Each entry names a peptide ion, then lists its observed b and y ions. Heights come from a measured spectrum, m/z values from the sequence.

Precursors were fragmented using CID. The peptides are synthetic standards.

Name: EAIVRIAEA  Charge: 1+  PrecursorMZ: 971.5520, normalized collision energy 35
314.171 [5.00] <b3+>, 413.239 [2.00] <b4+>, 559.320 [6.00] <y5+>, 569.341 [27.00] <b5+>, 658.388 [5.00] <y6+>, 682.425 [8.00] <b6+>, 753.462 [18.99] <b7+>, 771.472 [10.00] <y7+>,
842.509 [79.00] <y8+>, 882.504 [100.00] <b8+>

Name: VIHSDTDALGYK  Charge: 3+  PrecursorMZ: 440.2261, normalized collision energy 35
147.113 [2.00] <y1+>, 213.160 [1.00] <b2+>, 240.644 [14.00] <y4++>, 276.642 [10.00] <b5++>, 310.176 [4.00] <y2+>, 327.166 [9.00] <b6++>, 333.676 [4.00] <y6++>, 350.219 [2.00] <b3+>,
367.198 [100.00] <y3+>, 384.680 [38.99] <b7++>, 420.198 [42.99] <b8++>, 476.740 [33.01] <b9++>, 480.282 [43.99] <y4+>, 485.230 [5.00] <y9++>, 505.251 [4.00] <b10++>, 551.319 [24.00] <y5+>,
552.278 [18.01] <b5+>, 553.759 [6.00] <y10++>, 586.783 [6.00] <b11++>, 610.301 [11.00] <y11++>, 653.325 [6.00] <b6+>, 666.346 [10.00] <y6+>, 767.393 [1.00] <y7+>, 768.352 [12.00] <b7+>,
839.389 [27.00] <b8+>

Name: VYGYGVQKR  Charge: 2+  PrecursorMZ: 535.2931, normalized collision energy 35
175.119 [8.00] <y1+>, 263.139 [18.01] <b2+>, 294.185 [5.00] <y5++>, 303.214 [5.00] <y2+>, 320.160 [17.00] <b3+>, 375.716 [8.00] <y6++>, 404.227 [100.00] <y7++>, 431.272 [14.00] <y3+>,
448.237 [1.00] <b8++>, 483.224 [4.00] <b4+>, 485.759 [93.99] <y8++>, 530.341 [6.00] <y4+>, 540.245 [1.00] <b5+>, 587.362 [42.99] <y5+>, 639.314 [2.00] <b6+>, 750.426 [14.00] <y6+>,
767.372 [2.00] <b7+>, 807.447 [77.98] <y7+>, 895.467 [3.00] <b8+>, 970.510 [4.00] <y8+>

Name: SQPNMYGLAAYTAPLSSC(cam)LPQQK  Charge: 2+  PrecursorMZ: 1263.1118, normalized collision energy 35
500.283 [14.00] <y4+>, 558.234 [2.00] <b5+>, 613.367 [2.00] <y5+>, 721.297 [4.00] <b6+>, 746.877 [3.00] <y13++>, 773.397 [3.00] <y6+>, 860.429 [7.00] <y7+>, 874.456 [4.00] <y16++>,
891.403 [5.00] <b8+>, 947.461 [11.00] <y8+>, 962.440 [9.00] <b9+>, 1033.477 [13.00] <b10+>, 1060.546 [1.00] <y9+>, 1155.567 [81.98] <y21++>, 1157.598 [100.00] <y10+>, 1196.541 [13.00] <b11+>,
1219.596 [3.00] <y22++>, 1228.635 [35.01] <y11+>, 1297.588 [8.00] <b12+>, 1329.683 [37.01] <y12+>, 1368.625 [17.00] <b13+>, 1492.746 [36.01] <y13+>, 1563.784 [26.00] <y14+>, 1578.762 [3.00] <b15+>,
1634.821 [22.00] <y15+>, 1665.794 [2.00] <b16+>, 1747.905 [3.00] <y16+>, 1804.926 [11.00] <y17+>, 1967.990 [4.00] <y18+>

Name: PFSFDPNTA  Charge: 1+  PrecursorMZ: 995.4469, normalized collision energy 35
305.146 [1.00] <y3+>, 332.160 [3.00] <b3+>, 402.198 [26.00] <y4+>, 517.225 [6.00] <y5+>, 594.256 [100.00] <b5+>, 664.294 [1.00] <y6+>, 691.309 [2.00] <b6+>, 751.326 [5.00] <y7+>,
805.352 [7.00] <b7+>, 898.394 [2.00] <y8+>, 906.399 [26.00] <b8+>

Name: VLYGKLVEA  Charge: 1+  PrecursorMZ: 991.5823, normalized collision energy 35
376.223 [2.00] <b3+>, 431.250 [2.00] <y4+>, 433.245 [2.00] <b4+>, 559.345 [3.00] <y5+>, 561.340 [41.99] <b5+>, 616.366 [6.00] <y6+>, 674.424 [48.00] <b6+>, 773.492 [100.00] <b7+>,
779.430 [20.00] <y7+>, 902.535 [83.01] <b8+>

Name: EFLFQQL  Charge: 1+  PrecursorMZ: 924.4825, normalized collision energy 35
260.160 [2.00] <y2+>, 277.118 [2.00] <b2+>, 388.219 [8.00] <y3+>, 390.202 [2.00] <b3+>, 535.287 [18.01] <y4+>, 537.271 [9.00] <b4+>, 648.372 [21.00] <y5+>, 665.329 [34.01] <b5+>,
793.388 [100.00] <b6+>, 795.440 [5.00] <y6+>